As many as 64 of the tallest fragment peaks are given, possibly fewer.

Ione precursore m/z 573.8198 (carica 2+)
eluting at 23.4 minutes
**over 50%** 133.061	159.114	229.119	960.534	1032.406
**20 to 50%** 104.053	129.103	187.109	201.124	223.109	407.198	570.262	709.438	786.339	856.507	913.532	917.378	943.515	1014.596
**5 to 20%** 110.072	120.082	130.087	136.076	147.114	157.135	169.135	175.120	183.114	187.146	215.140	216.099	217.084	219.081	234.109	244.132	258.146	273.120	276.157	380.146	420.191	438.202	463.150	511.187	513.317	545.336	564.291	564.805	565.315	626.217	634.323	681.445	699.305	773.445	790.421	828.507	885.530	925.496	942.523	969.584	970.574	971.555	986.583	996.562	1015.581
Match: SVGLRPVFGTN - secure
Modifications: none; Theoretical neutral mass: 1145.6193 Da; Intensity explained: 42%; Bonds covered: 8 of 10; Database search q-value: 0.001; Protein match: Coenzyme PQQ synthesis protein E (DEACI_2421, A0A8S0VXB5); Organism: Acididesulfobacillus acetoxydans; Specificity: one end was not made by the enzyme
Ions assigned: 120.082 immonium F, 133.061 y1+, 159.114 a2+, 187.109 b2+, 216.099 y2-H2O+, 217.084 y2-NH3+, 234.109 y2+, 244.132 b3+, 273.120 y3-H2O+, 420.191 y4-H2O+, 438.202 y4+, 513.317 b5+, 634.323 y6+, 681.445 a7+, 709.438 b7+, 790.421 y7+, 856.507 b8+, 885.530 a9+, 913.532 b9+, 942.523 y9-H2O+, 943.515 y9-NH3+, 960.534 y9+, 996.562 b10-H2O+

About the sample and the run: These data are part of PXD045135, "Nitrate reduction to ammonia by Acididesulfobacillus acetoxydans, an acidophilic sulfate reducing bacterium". Origin (species): Acididesulfobacillus acetoxydans. Recorded for this sample: strain: DSM 29876; material: cells; medium: anoxic basal medium with glycerol and yeast extract; time: mid-exponential phase; treatment: nitrate as electron acceptor (20 mM nitrate). Peptides were produced with trypsin as the protease. Acquired on Orbitrap Exploris 480 with HCD.